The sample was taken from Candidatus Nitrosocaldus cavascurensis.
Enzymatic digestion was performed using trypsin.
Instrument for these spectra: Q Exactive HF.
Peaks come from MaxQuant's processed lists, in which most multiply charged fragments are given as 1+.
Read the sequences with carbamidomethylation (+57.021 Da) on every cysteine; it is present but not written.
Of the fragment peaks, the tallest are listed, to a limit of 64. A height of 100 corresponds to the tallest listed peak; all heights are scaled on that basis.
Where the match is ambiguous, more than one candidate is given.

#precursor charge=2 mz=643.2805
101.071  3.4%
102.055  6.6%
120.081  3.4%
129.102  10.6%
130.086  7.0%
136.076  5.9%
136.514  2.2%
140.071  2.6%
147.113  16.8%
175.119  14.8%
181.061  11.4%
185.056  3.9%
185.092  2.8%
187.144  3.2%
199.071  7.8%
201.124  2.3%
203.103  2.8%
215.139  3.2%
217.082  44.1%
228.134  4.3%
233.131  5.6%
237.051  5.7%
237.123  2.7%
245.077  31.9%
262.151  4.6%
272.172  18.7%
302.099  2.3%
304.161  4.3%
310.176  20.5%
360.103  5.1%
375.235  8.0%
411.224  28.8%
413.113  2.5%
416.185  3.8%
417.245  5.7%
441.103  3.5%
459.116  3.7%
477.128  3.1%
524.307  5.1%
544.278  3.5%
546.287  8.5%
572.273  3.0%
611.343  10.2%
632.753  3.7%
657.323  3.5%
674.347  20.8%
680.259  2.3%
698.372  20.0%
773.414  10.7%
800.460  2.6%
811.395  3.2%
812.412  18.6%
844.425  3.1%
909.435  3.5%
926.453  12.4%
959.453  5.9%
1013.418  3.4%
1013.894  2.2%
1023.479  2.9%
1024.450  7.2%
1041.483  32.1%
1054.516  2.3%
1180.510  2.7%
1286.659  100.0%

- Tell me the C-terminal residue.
  K = lysine.

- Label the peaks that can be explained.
  147.113 = y1 +K | 310.176 = y2 +Y | 411.224 = y3 +T | 524.307 = y4 +L | 611.343 = y5 +S | 698.372 = y6 +S | 812.412 = y7 +N | 926.453 = y8 +N | 1041.483 = y9 +D | 245.077 = b2 +DE | 360.103 = b3 +D | 129.102 = y1-H2O | 130.086 = y1-NH3 | 909.435 = y8-NH3 | 1023.479 = y9-H2O | 1024.450 = y9-NH3 | 217.082 = a2 | 187.144 = internal LT-CO | 201.124 = internal SL | 215.139 = internal LT | 102.055 = imm E | 136.076 = imm Y

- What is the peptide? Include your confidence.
  DEDNNSSLTYK, 99%

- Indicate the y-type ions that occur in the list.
  y1, y2, y3, y4, y5, y6, y7, y8 and y9.

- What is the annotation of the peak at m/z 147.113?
  m/z 147.113 = y1; the last residue (K), charge 1+.

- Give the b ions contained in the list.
  b2 and b3.

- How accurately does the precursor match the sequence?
  Using the theoretical m/z of 643.2808, one obtains an error of -0.4 ppm.